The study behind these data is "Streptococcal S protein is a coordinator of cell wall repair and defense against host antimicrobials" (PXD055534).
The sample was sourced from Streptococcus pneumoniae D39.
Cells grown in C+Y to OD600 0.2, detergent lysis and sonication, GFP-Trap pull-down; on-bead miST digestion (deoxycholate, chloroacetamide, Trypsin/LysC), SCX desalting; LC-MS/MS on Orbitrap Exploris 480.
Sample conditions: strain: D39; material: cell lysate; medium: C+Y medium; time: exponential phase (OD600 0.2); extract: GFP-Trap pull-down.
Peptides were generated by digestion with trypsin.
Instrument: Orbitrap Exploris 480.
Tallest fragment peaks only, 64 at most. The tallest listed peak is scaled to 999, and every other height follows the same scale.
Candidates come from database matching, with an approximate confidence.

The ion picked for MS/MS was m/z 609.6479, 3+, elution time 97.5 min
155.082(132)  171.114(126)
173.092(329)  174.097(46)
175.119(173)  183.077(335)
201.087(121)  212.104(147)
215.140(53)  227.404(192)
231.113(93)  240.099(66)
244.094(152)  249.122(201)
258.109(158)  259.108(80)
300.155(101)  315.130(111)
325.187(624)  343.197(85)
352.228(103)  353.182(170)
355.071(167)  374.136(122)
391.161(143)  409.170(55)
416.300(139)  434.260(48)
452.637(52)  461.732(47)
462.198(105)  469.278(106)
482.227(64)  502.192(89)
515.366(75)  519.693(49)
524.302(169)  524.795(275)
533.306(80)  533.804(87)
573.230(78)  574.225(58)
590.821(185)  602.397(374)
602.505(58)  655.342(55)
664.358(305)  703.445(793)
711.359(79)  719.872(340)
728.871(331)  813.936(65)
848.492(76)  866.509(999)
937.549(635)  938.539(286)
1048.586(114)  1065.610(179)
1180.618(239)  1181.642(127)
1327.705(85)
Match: EAGIEFDQAYTSVLKR
Probability correct: 99%
Molecular formula: C81H127N21O27
Theoretical neutral mass: 1825.9210 Da
Matched intensity: 73%
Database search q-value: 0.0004
Protein match: 2,3-bisphosphoglycerate-dependent phosphoglycerate mutase (gpmA, Q04JB4)
Protein positions: 45-60
Species: Streptococcus pneumoniae
Observed mass: 1825.922 Da
Order not fixed by the main ion series: E1-A2, L14-K15
Matched peaks: 866.509 = y(7) | 703.445 = y(6) | 937.549 = y(8) | 602.397 = y(5) | 719.872 = y(12)-H2O^2 | 183.077 = b(2)-H2O | 728.871 = y(12)^2 | 173.092 = a(2) | 664.358 = y(11)^2 | 524.795 = y(9)-NH3^2 | 1180.618 = y(10) | 590.821 = y(10)^2 | 1065.610 = y(9) | 175.119 = y(1) | 353.182 = b(4)-H2O | 524.302 = y(9)-H2O^2 | 258.109 = b(3) | 244.094 = internal-DQ | 391.161 = internal-FDQ | 416.300 = y(3) | 171.114 = internal-GI | 201.087 = b(2) | 1048.586 = y(9)-NH3 | 315.130 = internal-DQA | 469.278 = y(8)^2 | 462.198 = internal-FDQA | 352.228 = y(6)^2 | 300.155 = internal-GIE | 533.804 = y(9)^2 iso1 | 1327.705 = y(11) | 533.306 = y(9)^2 | 848.492 = y(7)-H2O | 515.366 = y(4) | 240.099 = b(3)-H2O | 813.936 = y(14)^2 | 482.227 = b(5)-H2O | 655.342 = y(11)-H2O^2 | 174.097 = a(2) iso1